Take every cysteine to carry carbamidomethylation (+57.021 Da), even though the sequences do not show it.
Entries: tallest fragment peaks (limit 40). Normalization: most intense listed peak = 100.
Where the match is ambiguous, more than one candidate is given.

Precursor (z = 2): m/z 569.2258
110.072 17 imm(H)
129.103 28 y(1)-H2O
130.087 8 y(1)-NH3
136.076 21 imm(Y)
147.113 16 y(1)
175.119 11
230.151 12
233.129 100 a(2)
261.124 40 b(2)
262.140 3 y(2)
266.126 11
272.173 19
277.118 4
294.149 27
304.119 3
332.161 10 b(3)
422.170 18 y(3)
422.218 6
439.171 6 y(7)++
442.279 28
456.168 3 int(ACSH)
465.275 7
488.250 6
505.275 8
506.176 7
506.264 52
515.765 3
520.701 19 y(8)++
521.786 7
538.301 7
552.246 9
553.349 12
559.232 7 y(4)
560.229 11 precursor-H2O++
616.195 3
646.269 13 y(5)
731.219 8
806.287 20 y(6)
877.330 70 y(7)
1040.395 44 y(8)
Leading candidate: PYACSHCDK
Estimated confidence: very high
Calculated mass: 1136.4379 Da
Precursor mass error: -0.8 ppm
Share of listed intensity explained: 65%
Cleavages seen: 8 of 8
Order not shown by the fragments: none

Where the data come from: Organism(s): Homo sapiens. Fragmentation by HCD.